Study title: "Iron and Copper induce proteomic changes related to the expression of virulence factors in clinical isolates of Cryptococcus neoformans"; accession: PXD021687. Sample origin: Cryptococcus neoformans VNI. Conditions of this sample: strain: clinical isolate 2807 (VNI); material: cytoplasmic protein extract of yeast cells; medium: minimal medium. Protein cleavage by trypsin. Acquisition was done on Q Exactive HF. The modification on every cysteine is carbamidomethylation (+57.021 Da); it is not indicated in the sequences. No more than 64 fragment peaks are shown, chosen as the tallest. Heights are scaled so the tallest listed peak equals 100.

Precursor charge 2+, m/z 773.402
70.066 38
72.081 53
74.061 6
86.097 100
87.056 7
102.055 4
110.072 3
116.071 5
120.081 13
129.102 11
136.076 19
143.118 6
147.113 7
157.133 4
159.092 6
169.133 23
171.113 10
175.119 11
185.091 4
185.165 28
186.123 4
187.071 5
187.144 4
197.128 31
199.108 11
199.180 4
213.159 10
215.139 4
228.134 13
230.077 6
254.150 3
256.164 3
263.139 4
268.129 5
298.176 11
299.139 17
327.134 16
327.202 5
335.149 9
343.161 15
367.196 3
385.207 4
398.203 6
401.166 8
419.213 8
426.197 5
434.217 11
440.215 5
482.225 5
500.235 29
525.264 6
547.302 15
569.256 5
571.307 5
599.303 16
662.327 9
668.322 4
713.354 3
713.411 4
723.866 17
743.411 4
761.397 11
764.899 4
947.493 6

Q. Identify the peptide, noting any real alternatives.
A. VPTSDVSVVDLVCR
P(correct): 0.99

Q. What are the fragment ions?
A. 70.066: immonium P, 72.081: immonium V, 74.061: immonium T, 86.097: immonium L/I, 169.133: a2+, 171.113: internal PT-CO, 175.119: y1+, 185.165: internal LV-CO, 197.128: b2+, 199.108: internal PT, 213.159: internal LV, 298.176: b3+, 335.149: y2+, 367.196: b4-H2O+, 385.207: b4+, 401.166: internal PTSD, 434.217: y3+, 482.225: b5-H2O+, 500.235: b5+, 547.302: y4+, 571.307: a6+, 599.303: b6+, 662.327: y5+, 668.322: b7-H2O+, 723.866: y13++, 761.397: y6+, 947.493: y8+